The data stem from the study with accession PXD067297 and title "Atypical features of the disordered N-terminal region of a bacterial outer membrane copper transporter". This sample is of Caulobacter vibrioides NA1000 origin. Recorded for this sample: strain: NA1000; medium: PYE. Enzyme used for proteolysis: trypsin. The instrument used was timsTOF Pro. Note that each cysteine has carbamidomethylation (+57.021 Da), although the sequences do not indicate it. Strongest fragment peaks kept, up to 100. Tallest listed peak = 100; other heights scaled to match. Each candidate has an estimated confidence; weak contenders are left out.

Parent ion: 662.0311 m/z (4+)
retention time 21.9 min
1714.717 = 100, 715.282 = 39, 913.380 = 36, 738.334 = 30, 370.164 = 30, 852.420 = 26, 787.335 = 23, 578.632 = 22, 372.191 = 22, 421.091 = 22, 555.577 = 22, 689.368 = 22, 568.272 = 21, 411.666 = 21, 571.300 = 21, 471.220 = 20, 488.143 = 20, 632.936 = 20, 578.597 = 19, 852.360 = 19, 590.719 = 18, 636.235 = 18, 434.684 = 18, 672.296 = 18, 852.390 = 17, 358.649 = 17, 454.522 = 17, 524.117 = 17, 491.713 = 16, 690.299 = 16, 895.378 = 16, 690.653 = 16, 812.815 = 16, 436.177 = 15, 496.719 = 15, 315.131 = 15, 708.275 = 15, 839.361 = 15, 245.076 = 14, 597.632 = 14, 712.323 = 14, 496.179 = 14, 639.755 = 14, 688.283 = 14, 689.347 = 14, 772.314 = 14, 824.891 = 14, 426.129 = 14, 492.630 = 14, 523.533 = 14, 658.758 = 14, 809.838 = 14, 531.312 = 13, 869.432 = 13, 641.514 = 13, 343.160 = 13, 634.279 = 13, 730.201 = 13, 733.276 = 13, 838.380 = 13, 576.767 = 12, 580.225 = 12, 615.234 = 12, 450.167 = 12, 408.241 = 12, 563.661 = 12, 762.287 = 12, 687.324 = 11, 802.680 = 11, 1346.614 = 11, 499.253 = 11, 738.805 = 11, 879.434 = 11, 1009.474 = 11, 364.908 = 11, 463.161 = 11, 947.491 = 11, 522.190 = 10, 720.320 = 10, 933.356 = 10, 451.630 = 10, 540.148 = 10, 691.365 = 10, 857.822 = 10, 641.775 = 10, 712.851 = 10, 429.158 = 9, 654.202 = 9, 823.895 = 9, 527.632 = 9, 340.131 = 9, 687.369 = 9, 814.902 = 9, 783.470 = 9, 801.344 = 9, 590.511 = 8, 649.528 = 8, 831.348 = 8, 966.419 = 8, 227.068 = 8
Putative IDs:
1. EDTCARPTPGAGAQIETNPGNCYK plus a calcium ion in place of two protons (+37.947 Da), site not determined | 40%
2. other | 60%
Neutral mass: 2644.095 Da
Fragment ions: b2-H2O+ 227.068; b2+ 245.076; b4-H2O+ 488.143; b13-NH3++ 634.279; y19+++ 690.299; y12-NH3++ 708.275; b6-H2O+ 715.282; y6+ 738.334; y14-NH3++ 772.314; y23+++ 839.361; y7+ 852.360; b8-H2O+ 913.380; y16+ 1714.717